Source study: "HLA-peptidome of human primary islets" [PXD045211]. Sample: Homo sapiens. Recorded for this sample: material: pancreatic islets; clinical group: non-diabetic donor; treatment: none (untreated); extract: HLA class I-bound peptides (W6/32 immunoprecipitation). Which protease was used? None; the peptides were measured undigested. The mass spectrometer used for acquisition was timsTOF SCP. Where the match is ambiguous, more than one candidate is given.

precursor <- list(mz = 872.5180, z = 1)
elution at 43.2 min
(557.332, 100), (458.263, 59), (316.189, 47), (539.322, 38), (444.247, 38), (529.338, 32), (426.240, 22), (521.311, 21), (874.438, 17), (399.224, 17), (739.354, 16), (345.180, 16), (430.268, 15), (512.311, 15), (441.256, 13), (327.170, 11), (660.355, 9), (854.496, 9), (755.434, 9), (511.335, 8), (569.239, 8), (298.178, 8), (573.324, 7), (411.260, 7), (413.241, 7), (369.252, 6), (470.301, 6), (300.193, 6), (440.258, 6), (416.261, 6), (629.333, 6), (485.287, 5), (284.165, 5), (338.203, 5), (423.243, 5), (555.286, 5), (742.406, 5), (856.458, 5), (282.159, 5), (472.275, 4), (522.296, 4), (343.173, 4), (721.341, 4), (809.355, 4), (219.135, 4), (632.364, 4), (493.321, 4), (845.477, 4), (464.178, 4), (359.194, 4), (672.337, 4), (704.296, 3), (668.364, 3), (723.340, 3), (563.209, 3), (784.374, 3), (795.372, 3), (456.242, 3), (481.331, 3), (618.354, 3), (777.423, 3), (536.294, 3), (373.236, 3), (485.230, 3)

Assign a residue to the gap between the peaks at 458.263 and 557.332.
Observed difference: 99.069. Matching residue: valine (V). Residue mass: 99.068.

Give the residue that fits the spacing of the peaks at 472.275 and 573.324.
The separation is 101.049, consistent with threonine (T) at residue mass 101.048.

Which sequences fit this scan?
VLSTGVPTV
Confidence: 0.99

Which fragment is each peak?
ion	m/z
y2	219.14
y3	316.19
y5	472.28
y6	573.32
y7	660.36
b3	300.19
b5	458.26
b6	557.33
b8	755.43
y3-18	298.18
b6-18	539.32
a5	430.27
a6	529.34
p-18	854.50
internal STGV	345.18
internal LSTG	359.19

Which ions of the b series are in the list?
b3, b5, b6 and b8.

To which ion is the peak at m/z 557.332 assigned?
m/z 557.332 = b6; the first 6 residues (VLSTGV), charge 1+.

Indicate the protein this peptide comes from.
Golgi reassembly-stacking protein 2 (GORASP2, Q9H8Y8), residues 271 to 279.

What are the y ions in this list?
y2, y3, y5, y6 and y7.